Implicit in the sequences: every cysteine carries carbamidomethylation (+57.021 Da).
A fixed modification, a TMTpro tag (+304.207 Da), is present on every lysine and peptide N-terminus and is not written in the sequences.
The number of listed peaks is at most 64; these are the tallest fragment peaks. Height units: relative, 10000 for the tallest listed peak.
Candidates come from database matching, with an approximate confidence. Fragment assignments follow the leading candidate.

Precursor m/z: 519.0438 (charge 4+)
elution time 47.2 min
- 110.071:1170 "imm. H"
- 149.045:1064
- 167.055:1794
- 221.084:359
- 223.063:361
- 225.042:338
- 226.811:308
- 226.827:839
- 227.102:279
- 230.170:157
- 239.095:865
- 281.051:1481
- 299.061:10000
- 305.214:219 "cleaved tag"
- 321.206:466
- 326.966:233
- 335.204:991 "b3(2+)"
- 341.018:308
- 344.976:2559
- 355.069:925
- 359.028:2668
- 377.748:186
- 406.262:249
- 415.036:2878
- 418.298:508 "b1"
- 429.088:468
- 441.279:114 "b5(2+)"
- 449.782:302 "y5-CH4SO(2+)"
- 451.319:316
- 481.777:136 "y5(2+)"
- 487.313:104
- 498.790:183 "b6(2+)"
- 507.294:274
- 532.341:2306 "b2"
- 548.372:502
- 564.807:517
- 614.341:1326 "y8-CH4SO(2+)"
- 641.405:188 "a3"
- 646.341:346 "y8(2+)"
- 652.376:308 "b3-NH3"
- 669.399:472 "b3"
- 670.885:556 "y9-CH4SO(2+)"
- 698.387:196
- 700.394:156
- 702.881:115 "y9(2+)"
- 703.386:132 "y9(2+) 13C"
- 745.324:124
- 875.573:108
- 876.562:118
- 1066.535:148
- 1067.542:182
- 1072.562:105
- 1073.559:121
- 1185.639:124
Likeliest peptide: LNHLVDDKM(ox)HAR (0.99)
Elemental formula: C77[13C]14H151N23[15N]4O25S
Calculated monoisotopic mass: 2072.1446 Da
Error: +0.7 ppm
Share of listed intensity explained: 23%
Residues whose order the peaks leave open: K8-R12

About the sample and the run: The digestion used trypsin. Instrument used: Orbitrap Fusion Lumos.